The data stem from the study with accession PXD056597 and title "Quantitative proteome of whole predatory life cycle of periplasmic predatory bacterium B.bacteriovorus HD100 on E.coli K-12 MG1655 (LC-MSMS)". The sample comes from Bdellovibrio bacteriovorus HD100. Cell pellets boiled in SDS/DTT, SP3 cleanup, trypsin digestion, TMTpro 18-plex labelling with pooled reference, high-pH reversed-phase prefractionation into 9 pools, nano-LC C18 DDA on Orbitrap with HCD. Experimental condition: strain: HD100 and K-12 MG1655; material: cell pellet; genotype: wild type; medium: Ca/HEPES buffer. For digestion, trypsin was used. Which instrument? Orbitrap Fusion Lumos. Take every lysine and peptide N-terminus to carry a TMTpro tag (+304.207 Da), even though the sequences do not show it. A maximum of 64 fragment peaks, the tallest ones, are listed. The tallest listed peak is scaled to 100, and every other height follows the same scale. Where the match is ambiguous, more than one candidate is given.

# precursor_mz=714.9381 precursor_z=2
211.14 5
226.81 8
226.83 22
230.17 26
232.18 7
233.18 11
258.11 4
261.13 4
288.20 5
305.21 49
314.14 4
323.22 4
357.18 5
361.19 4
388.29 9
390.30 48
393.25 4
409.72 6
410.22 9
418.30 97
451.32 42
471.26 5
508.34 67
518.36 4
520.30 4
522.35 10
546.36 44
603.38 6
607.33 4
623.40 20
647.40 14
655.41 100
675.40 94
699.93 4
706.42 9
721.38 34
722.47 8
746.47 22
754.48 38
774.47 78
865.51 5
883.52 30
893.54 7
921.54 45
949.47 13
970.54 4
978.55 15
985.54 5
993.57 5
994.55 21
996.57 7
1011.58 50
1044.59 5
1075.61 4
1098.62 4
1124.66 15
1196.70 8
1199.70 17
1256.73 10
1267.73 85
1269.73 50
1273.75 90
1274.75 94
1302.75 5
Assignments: 655.41 y3+, 418.30 b1+, 675.40 b3+, 774.47 b4+, 508.34 y2+, 1011.58 y6+, 305.21 tag ion, 390.30 a1+, 921.54 b5+, 546.36 b2+, 451.32 y1+, 754.48 y4+, 883.52 y5+, 746.47 a4+, 994.55 y6-NH3+, 978.55 b6+, 647.40 a3+, 706.42 precursor-NH3++, 893.54 a5+, 357.18 int. QEV, 993.57 y6-H2O+, 865.51 y5-H2O+, 518.36 a2+, 258.11 int. QE
Ranked matches:
  IQEVFGK (prob. 99%)
Precursor error: -1.2 ppm
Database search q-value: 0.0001
Protein: Peptidase, M16 family (Bd1078, Q6MNZ4)
Location: 247-253
Likely interfering peptide: SQSNPMPIIM[+15.9949]VTAK, charge 3, m/z 714.40; its peaks: 520.30 b2+, 522.35 y2+, 623.40 y3+, 721.38 b4+, 722.47 y4+, 949.47 b6+